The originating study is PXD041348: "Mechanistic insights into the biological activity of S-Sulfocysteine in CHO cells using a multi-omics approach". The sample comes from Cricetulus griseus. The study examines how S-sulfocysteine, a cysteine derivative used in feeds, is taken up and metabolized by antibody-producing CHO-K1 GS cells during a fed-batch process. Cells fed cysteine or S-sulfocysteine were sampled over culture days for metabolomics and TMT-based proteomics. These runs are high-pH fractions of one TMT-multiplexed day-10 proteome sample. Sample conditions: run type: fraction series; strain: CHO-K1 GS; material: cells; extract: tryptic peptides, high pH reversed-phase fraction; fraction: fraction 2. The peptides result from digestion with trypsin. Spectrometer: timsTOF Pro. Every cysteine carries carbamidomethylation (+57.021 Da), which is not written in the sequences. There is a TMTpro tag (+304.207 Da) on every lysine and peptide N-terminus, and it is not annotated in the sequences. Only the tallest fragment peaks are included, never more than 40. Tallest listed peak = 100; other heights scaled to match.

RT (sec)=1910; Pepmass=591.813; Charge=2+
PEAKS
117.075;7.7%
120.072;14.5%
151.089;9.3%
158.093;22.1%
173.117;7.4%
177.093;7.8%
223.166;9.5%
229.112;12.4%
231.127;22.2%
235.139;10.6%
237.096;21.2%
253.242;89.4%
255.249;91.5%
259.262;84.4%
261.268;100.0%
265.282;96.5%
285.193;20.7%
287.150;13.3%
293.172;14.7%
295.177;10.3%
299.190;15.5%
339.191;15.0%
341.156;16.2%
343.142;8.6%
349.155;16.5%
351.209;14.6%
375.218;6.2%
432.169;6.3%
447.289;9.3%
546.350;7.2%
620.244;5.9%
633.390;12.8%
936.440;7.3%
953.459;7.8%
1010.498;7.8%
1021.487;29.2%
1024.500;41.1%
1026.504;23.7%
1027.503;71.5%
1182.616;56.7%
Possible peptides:
1) AAVSTNCR 0.90
Elemental formula: C41[13C]7H84N14[15N]2O16S | Monoisotopic mass: 1181.6147 Da | Share of listed intensity explained: 12% | Bonds covered: 3 of 7 | Precursor neutral mass: 1181.611 Da | Order taken from the database: A1-A2, T5-R8
Identified fragments:
447.289: b2+
546.350: b3+
633.390: b4+
158.093: y1-NH3+
432.169: y3-NH3+
620.244: y5-NH3+
1182.616: prec+